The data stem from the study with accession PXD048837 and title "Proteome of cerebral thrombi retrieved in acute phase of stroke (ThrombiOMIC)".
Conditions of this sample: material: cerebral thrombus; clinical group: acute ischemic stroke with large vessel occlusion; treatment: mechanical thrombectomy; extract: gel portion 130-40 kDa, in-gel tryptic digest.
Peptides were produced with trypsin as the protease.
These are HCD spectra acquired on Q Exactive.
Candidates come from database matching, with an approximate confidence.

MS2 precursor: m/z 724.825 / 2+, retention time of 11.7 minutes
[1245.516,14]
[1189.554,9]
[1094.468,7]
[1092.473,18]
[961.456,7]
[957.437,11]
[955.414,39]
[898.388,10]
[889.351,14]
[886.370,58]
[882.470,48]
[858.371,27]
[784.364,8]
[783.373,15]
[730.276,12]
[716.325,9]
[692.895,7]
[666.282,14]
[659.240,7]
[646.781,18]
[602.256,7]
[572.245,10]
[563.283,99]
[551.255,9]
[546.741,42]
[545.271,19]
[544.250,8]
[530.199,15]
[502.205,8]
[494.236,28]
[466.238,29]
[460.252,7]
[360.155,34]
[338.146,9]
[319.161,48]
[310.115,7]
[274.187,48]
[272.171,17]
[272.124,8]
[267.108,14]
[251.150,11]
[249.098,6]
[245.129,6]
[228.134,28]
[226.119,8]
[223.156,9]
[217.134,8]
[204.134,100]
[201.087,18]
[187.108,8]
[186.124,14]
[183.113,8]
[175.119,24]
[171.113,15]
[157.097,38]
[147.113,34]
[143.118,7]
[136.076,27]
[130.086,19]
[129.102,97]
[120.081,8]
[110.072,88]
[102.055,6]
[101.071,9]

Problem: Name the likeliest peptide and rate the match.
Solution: GVAEHGDGYPFDGK (prob. 0.99)

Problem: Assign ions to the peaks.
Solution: 147.113: y1, 204.134: y2, 319.161: y3, 563.283: y5, 783.373: y7, 898.388: y8, 955.414: y9, 1092.473: y10, 546.741: y10^2+, 646.781: y12^2+, 157.097: b2, 228.134: b3, 494.236: b5, 551.255: b6, 666.282: b7, 886.370: b9, 1245.516: b12, 130.086: y1-17, 186.124: y2-18, 187.108: y2-17, 545.271: y5-18, 602.256: y11-18^2+, 129.102: a2, 466.238: a5, 858.371: a9, 143.118: VA-28 internal, 171.113: VA internal, 201.087: AE internal, 217.134: PF-28 internal, 245.129: PF internal, 249.098: EH-18 internal, 267.108: EH internal, 310.115: HGD internal, 338.146: AEH internal, 360.155: PFD internal, 102.055: immonium E, 110.072: immonium H, 120.081: immonium F, 136.076: immonium Y

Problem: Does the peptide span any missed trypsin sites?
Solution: Missed cleavages: none.